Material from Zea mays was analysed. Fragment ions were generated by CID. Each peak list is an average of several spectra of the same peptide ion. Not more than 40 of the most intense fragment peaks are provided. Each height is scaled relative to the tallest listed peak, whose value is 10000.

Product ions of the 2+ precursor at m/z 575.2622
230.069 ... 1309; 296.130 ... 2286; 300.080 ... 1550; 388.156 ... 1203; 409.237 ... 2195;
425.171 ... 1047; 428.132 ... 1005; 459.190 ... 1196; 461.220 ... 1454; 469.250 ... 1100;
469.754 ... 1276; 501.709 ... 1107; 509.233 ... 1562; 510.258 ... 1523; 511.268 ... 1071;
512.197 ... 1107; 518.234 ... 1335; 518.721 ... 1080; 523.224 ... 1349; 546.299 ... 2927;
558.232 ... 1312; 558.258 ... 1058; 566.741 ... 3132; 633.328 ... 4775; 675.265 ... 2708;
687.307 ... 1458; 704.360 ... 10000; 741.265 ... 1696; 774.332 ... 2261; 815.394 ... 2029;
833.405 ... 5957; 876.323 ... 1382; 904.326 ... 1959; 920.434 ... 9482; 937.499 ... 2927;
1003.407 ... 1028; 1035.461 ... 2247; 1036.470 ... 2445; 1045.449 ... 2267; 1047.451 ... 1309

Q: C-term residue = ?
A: That is lysine (K).

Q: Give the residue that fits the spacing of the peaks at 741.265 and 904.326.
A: The separation is 163.061, consistent with tyrosine (Y) at residue mass 163.063.

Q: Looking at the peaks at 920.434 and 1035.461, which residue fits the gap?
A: With a residue mass of 115.027, aspartate (D) matches the gap of 115.027.

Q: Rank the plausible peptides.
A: NDSEASHYVK
Estimated confidence: 99%

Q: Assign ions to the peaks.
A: 230.069: b2; 296.130: internal ASH; 300.080: b3-NH3; 388.156: internal SHY; 409.237: y3; 425.171: internal EASH; 428.132: b4-H2O; 459.190: internal ASHY; 509.233: y9-H2O^2+; 518.234: y9^2+; 546.299: y4; 566.741: prec-NH3^2+; 633.328: y5; 704.360: y6; 741.265: b7; 815.394: y7-H2O; 833.405: y7; 904.326: b8; 920.434: y8; 1003.407: b9; 1035.461: y9; 1036.470: y9 M+1

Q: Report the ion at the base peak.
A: m/z 704.360 is due to y6, that is, the last 6 residues (ASHYVK), charge 1+.

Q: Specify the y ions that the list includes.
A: y3, y4, y5, y6, y7, y8 and y9.

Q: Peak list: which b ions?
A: b2, b7, b8 and b9.

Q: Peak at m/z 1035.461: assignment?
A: That peak, m/z 1035.461, is y9: the last 9 residues (DSEASHYVK), charge 1+.